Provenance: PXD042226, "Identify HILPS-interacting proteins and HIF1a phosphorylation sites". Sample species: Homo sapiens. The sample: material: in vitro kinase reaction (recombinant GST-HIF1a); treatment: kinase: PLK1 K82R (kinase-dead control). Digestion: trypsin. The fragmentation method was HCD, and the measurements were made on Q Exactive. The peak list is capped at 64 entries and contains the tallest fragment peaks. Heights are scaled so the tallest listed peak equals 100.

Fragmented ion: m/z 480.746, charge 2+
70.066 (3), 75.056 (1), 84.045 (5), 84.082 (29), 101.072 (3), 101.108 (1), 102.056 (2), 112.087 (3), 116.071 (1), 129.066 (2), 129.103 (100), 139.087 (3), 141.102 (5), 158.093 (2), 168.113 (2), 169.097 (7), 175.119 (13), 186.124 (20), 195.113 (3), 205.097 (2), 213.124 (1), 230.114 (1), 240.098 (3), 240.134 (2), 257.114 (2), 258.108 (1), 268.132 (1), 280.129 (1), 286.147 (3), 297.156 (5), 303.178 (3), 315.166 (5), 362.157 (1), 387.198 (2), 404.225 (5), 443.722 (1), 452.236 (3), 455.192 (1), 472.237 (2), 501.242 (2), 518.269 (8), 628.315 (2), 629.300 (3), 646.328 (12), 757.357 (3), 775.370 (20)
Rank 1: GKEQNTQR
Confidence in the match: 99%
Other candidates: none
Modifications: none | Chemical formula: C37H65N15O15 | Calculated mass: 959.4785 Da | Backbone bonds with an ion: 7 of 7 | Taxon: Homo sapiens | Residues the ladder does not order: none
Peak assignments: 175.119 (y1) | 303.178 (y2) | 404.225 (y3) | 518.269 (y4) | 646.328 (y5) | 775.370 (y6) | 452.236 (y7(2+)) | 186.124 (b2) | 315.166 (b3) | 158.093 (y1-17) | 387.198 (y3-17) | 501.242 (y4-17) | 628.315 (y5-18) | 629.300 (y5-17) | 757.357 (y6-18) | 443.722 (y7-17(2+)) | 168.113 (b2-18) | 169.097 (b2-17) | 297.156 (b3-18) | 472.237 (precursor-17(2+)) | 230.114 (internal-TQ) | 240.098 (internal-EQ-18) | 258.108 (internal-EQ) | 84.045 (immonium E-18) | 84.082 (immonium K-17) | 101.072 (immonium Q) | 101.108 (immonium K) | 102.056 (immonium E) | 112.087 (immonium R-17)